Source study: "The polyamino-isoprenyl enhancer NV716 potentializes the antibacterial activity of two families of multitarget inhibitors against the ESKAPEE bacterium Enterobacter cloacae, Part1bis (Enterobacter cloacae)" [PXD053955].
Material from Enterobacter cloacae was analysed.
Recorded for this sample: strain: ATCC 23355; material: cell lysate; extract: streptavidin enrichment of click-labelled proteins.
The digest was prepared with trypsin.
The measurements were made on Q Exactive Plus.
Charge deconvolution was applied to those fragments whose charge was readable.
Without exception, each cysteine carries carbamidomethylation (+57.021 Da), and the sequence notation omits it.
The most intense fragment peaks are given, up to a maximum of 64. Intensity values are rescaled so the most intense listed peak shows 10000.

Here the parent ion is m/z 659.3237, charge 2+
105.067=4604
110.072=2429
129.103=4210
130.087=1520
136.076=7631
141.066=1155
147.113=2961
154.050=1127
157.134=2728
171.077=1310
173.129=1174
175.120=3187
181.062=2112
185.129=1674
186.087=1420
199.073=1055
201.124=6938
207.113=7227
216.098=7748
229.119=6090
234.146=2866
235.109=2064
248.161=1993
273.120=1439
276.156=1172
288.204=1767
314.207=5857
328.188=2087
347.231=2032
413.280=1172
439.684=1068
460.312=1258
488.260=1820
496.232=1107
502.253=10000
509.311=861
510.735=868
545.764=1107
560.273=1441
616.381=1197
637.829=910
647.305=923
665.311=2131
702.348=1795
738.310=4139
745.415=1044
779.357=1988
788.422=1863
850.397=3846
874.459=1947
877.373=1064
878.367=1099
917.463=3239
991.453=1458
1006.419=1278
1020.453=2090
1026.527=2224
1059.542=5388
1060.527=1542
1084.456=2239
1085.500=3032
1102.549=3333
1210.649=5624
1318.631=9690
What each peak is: y1 at 175.120 | y2 at 288.204 | y6 at 788.422 | y7 at 917.463 | y9 at 1102.549 | b2 at 216.098 | b3 at 273.120 | b2-NH3 at 199.073
Rank 1: SQGQEEAEK[Carbamyl]LR
Chance of being right: 35%
Precursor neutral mass: 1316.633 Da